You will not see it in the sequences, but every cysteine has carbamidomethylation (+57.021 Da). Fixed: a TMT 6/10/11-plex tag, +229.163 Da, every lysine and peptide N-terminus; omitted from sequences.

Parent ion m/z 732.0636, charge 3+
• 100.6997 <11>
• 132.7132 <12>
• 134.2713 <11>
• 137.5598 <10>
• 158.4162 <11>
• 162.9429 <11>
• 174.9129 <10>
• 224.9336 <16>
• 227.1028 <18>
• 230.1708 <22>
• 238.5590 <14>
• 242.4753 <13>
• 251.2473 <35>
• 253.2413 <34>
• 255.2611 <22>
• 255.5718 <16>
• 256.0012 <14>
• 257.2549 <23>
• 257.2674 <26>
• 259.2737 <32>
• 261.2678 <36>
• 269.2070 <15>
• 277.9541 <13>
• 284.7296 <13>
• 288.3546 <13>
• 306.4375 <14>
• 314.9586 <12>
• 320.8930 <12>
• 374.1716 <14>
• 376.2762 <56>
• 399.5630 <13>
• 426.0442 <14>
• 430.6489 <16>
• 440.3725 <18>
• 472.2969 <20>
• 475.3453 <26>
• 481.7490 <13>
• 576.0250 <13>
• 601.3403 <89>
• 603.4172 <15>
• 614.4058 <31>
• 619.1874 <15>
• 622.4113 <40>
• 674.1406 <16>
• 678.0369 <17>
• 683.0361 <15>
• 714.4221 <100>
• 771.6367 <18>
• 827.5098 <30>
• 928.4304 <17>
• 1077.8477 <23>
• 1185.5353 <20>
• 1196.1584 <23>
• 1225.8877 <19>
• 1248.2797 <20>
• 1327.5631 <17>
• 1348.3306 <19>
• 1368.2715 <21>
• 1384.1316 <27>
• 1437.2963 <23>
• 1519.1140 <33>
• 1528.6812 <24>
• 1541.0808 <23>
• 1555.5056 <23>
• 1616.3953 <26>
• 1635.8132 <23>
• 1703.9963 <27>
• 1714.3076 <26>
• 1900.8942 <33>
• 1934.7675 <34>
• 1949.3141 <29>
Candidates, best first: {"LEELLM[Oxidation]QDEPEFVK": "very high, 99%"}
Modifications: oxidation on M6
Monoisotopic mass: 2193.1645 Da
Intensity explained: 25%
Cleavages seen: 7 of 13
From protein: Uncharacterized protein (MGAL_10B007668, A0A8B6C449)
Residues: 14-27
Order taken from the database: L1-E2, M6-E11
Fragment annotation: cleaved tag 230.1708, internal PEF 374.1716, y1 376.2762, b2 472.2969, y2 475.3453, b3 601.3403, y3 622.4113, b4 714.4221, b5 827.5098

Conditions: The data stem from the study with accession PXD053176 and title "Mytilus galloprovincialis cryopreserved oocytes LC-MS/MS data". The sample was sourced from Mytilus galloprovincialis. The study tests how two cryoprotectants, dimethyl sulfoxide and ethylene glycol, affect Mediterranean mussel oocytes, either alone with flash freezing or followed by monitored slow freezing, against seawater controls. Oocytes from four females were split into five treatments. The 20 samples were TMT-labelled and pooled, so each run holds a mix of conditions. Experimental condition: material: oocytes; multiplexed conditions: seawater control, DMSO 1.5 M, ethylene glycol 1.5 M, each cryoprotectant with flash freezing or monitored slow freezing; fraction: 4. enzyme=trypsin. Instrument = LTQ Orbitrap Elite.